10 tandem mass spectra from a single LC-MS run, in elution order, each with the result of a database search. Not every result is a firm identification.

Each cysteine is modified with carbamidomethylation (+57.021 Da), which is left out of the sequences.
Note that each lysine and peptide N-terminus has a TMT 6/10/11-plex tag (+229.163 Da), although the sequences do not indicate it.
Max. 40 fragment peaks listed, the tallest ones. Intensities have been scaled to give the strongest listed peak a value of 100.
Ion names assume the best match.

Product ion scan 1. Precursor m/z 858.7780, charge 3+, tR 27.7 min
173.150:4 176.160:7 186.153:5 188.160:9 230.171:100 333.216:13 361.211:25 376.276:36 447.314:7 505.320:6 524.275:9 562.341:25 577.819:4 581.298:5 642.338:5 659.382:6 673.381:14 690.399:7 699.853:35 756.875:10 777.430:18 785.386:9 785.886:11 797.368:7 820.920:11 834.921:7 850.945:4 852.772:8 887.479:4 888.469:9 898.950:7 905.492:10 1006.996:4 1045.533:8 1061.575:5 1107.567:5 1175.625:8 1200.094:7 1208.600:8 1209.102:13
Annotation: 376.276 = y1 +K | 505.320 = y2 +E | 562.341 = y3 +G | 690.399 = y4 +Q | 777.430 = y5 +S | 905.492 = y6 +Q | 1061.575 = y8 +GV | 1175.625 = y9 +N | 361.211 = b1 +M | 524.275 = b2 +Y | 581.298 = b3 +G | 797.368 = b5 +SE | 577.819 = b6++ +K | 642.338 = b7++ +E | 699.853 = b8++ +D | 756.875 = b9++ +N | 785.386 = b10++ +G | 834.921 = b11++ +V | 898.950 = b12++ +Q | 887.479 = y6-H2O | 888.469 = y6-NH3 | 333.216 = a1 | 852.772 = p-NH3+++ | 230.171 = cleaved tag | 785.886 = b10++ M+1
Peptide call: MYGSEKEDNGVQSQGEK selected as M+1, probability 0.99
Bond coverage: 15 of 16 | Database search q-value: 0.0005 | Stretches of unproven order: S4-E5

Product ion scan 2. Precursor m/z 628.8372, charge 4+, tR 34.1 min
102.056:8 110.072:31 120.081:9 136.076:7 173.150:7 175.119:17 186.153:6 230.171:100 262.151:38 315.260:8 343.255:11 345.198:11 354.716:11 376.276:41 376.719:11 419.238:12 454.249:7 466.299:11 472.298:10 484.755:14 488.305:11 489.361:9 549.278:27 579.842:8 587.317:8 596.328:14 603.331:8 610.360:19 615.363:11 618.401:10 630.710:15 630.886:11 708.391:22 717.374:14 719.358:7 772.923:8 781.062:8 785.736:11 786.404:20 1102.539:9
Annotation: 376.276 = y1 +K | 596.328 = y3 +GM[+31.9898] | 376.719 = y4++ +R | 484.755 = y6++ +SE | 549.278 = y7++ +E | 343.255 = b1 +L | 472.298 = b2 +E | 579.842 = b6++ | 615.363 = b7++ +A | 708.391 = b9++ +AD | 772.923 = b10++ +E | 315.260 = a1 | 102.056 = imm(E) | 230.171 = cleaved tag
Peptide call: LEEAEKAADESERGM[+31.9898]K, probability 0.85; else none of these, probability 0.15
Bond coverage: 9 of 15 | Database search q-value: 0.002 | Stretches of unproven order: E3-K6, A8-D9, S11-E12, G14-M15

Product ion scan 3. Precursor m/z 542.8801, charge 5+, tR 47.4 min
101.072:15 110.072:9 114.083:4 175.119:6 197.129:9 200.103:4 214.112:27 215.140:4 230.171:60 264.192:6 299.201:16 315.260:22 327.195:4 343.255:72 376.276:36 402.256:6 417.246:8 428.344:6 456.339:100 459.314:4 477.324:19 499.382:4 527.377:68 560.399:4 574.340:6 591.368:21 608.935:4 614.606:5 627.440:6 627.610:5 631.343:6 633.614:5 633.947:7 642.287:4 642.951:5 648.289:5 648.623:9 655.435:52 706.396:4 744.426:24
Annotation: 376.276 = y1 +K | 477.324 = y2 +T | 591.368 = y3 +N | 706.396 = y4 +D | 614.606 = y14+++ | 648.289 = y15+++ +T | 343.255 = b1 +I | 456.339 = b2 +L | 527.377 = b3 +A | 655.435 = b4 +Q | 459.314 = y2-H2O | 574.340 = y3-NH3 | 315.260 = a1 | 428.344 = a2 | 499.382 = a3 | 627.440 = a4 | 197.129 = internal IT-H2O | 200.103 = internal AQ | 215.140 = internal IT | 101.072 = imm(Q) | 110.072 = imm(H) | 230.171 = cleaved tag | 648.623 = y15+++ M+1
Peptide call: ILAQITGTEHLTESENDNTK plus a potassium ion in place of a proton (+37.956 Da), site not determined, probability 0.90

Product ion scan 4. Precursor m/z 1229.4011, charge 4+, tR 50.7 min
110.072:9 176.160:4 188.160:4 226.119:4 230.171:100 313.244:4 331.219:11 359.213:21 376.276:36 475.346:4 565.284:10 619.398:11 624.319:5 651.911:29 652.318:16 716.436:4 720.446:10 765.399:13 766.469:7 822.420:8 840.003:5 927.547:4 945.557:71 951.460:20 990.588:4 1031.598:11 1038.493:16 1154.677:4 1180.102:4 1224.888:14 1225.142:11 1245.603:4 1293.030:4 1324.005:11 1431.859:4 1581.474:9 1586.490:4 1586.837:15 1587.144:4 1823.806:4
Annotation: 376.276 = y1 +K | 475.346 = y2 +V | 619.398 = y4 +GS | 720.446 = y5 +T | 945.557 = y7 +PQ | 651.911 = y8++ +K | 1431.859 = y9 +E | 716.436 = y9++ | 359.213 = b1 +E | 1823.806 = b15 | 1324.005 = b30+++ | 927.547 = y7-H2O | 331.219 = a1 | 1224.888 = p-H2O++++ | 1225.142 = p-NH3++++ | 226.119 = internal PQ | 230.171 = cleaved tag
Peptide call: EWSLGESPAGGEEQDKQNANSQLSTLFVEKPQTGSVK plus a sodium ion in place of a proton (+21.982 Da), site not determined, probability 0.40; else none of these, probability 0.60

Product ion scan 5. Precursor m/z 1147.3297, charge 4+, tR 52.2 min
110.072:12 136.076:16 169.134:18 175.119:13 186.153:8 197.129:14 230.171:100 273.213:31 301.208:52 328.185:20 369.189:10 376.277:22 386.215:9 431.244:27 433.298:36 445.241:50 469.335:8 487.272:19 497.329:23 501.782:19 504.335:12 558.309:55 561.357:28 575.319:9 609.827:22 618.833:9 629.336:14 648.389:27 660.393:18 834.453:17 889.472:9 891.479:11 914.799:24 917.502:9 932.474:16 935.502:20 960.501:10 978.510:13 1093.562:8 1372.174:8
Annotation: 175.119 = y1 +R | 386.215 = y3 +PN | 629.336 = y6 +AAT | 932.474 = y15++ | 301.208 = b1 +A | 497.329 = b3 +PV | 660.393 = b4 +Y | 891.479 = b7 +SGS | 978.510 = b8 +S | 369.189 = y3-NH3 | 960.501 = b8-H2O | 273.213 = a1 | 469.335 = a3 | 136.076 = imm(Y) | 230.171 = cleaved tag
Peptide call: APVYSGSSPVSGYFVDFKEEDSGEWKTTSEAATPNR selected as M+3, probability 0.90
Bond coverage: 9 of 35 | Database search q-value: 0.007 | Stretches of unproven order: P2-V3, S5-S7, P9-D21, S22-E30, A31-T33, P34-N35

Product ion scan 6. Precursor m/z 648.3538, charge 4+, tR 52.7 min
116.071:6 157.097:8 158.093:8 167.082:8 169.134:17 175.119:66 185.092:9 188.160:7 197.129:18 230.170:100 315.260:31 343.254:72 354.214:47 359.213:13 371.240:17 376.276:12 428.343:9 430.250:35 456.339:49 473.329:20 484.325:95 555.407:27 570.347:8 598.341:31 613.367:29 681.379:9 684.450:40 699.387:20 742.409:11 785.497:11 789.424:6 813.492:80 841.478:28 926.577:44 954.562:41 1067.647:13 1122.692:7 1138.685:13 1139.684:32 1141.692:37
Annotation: 175.119 = y1 +R | 359.213 = b1 +E | 430.250 = b2 +A | 158.093 = y1-NH3 | 230.170 = cleaved tag
Peptide call: EAPQVSINARSQRFSQGVEVR selected as M+3, probability 0.30; else EAPQVSIN[+0.9840]ARSQRFSQGVEVR selected as M+2, probability 0.25; else EAPQVSINARSQ[+0.9840]RFSQGVEVR selected as M+2, probability 0.10; else IIPTSNGFMAPTSHGYLIRER selected as M+1, probability 0.05; else none of these, probability 0.30

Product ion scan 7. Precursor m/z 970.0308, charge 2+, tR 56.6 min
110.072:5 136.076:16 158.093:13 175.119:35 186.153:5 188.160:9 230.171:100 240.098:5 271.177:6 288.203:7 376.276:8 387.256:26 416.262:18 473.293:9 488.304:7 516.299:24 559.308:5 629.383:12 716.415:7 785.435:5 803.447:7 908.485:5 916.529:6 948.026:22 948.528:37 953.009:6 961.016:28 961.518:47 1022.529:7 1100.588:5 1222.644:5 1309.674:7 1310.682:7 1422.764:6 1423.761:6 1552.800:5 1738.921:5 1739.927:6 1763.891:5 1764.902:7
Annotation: 175.119 = y1 +R | 288.203 = y2 +L | 416.262 = y3 +Q | 908.485 = y7 | 1022.529 = y8 +N | 1222.644 = y10 +SL | 1309.674 = y11 +S | 1422.764 = y12 +L | 158.093 = y1-NH3 | 271.177 = y2-NH3 | 803.447 = y6-H2O | 559.308 = y9-H2O++ | 785.435 = b5-NH3 | 136.076 = imm(Y) | 230.171 = cleaved tag | 1310.682 = y11 M+1 | 1423.761 = y12 M+1
Peptide call: RELSSLNSYLEQLR selected as M+2, probability 0.75; else RELSSLN[+0.9840]SYLEQLR selected as M+1, probability 0.15

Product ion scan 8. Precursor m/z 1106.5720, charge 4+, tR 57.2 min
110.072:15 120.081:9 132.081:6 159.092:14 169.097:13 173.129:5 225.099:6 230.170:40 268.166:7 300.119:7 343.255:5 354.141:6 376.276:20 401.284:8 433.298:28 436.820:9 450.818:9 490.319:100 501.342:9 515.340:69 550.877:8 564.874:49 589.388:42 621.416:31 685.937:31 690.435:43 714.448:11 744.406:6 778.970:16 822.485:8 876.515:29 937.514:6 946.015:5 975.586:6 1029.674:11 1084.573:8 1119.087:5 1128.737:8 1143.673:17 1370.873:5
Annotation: 376.276 = y1 +K | 433.298 = y2 +G | 490.319 = y3 +G | 589.388 = y4 +V | 690.435 = y5 +T | 876.515 = y6 +W | 975.586 = y7 +V | 1143.673 = y9 +PA | 343.255 = b1 +L | 401.284 = b3++ +KT | 450.818 = b4++ +V | 1029.674 = b5 +E | 515.340 = b5++ | 1128.737 = b6 +V | 564.874 = b6++ | 621.416 = b7++ +L | 1370.873 = b8 +E | 685.937 = b8++ | 714.448 = b9++ +G | 778.970 = b10++ +E | 822.485 = b11++ +S | 946.015 = b13++ +CS | 169.097 = internal PA | 225.099 = internal SH | 268.166 = internal PAV | 300.119 = internal PSD | 354.141 = internal SHE | 110.072 = imm(H) | 120.081 = imm(F) | 159.092 = imm(W) | 230.170 = cleaved tag
Peptide call: LKTVEVLEGESCSFECVLSHESPSDPAVWTVGGK selected as M+2, probability 0.99
Bond coverage: 19 of 33 | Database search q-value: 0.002 | Stretches of unproven order: K2-T3, C12-S13, F14-D25, P26-A27

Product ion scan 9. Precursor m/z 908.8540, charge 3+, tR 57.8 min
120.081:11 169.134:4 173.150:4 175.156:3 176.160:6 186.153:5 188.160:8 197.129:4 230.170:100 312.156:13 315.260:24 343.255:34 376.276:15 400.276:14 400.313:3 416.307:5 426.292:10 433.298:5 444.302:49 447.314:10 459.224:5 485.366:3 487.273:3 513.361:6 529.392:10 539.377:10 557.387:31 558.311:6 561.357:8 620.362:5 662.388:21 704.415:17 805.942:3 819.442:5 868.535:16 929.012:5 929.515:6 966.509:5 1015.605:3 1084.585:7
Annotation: 376.276 = y1 +K | 447.314 = y2 +A | 561.357 = y3 +N | 704.415 = y4 +E[+14.0157] | 819.442 = y5 +D | 966.509 = y6 +F | 662.388 = y7++ +K | 805.942 = y10++ +TAD | 929.012 = y12++ +FV | 1084.585 = y15++ +PVD | 343.255 = b1 +I | 444.302 = b2 +T | 557.387 = b3 +L | 868.535 = b6 +PVD | 1015.605 = b7 +F | 426.292 = b2-H2O | 539.377 = b3-H2O | 315.260 = a1 | 416.307 = a2 | 529.392 = a3 | 169.134 = internal PV-CO | 197.129 = internal PV | 312.156 = internal PVD | 459.224 = internal PVDF | 620.362 = internal DKF | 120.081 = imm(F) | 230.170 = cleaved tag | 929.515 = y12++ M+1
Peptide call: ITLPVDFVTADKFDE[+14.0157]NAK, probability 0.90
Bond coverage: 13 of 17 | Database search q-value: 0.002 | Stretches of unproven order: P4-D6, T9-D11

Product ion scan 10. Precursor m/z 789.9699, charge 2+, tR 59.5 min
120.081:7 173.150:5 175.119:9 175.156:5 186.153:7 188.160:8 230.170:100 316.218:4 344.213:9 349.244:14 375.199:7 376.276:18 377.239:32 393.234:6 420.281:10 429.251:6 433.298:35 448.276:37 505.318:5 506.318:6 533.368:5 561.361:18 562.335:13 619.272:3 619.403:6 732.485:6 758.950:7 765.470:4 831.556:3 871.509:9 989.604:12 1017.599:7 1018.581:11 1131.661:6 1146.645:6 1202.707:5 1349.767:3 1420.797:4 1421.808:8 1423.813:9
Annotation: 376.276 = y1 +K | 433.298 = y2 +G | 562.335 = y3 +E | 871.509 = y6 +D[-18.0106]LV | 1018.581 = y7 +F | 1131.661 = y8 +L | 1202.707 = y9 +A | 377.239 = b1 +F | 448.276 = b2 +A | 561.361 = b3 +L | 1017.599 = b7 | 1146.645 = b8 +E | 349.244 = a1 | 420.281 = a2 | 533.368 = a3 | 989.604 = a7 | 120.081 = imm(F) | 230.170 = cleaved tag
Peptide call: FALFD[-18.0106]LVEGK, probability 0.85; else none of these, probability 0.15
Bond coverage: 7 of 9 | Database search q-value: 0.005 | Stretches of unproven order: D5-V7

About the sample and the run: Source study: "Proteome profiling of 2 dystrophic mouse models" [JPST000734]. Species of origin: Mus musculus. Sample conditions: strain: C57BL/6 background; material: tibialis anterior muscle; health: mixed: healthy and Duchenne muscular dystrophy models; time: 16 weeks of age; multiplexed genotypes: wild type, mdx, mdx52 (3 mice each); fraction: IEF fraction 45. The digest was prepared with trypsin. The peptide ions were fragmented by HCD; the mass spectrometer was Q Exactive.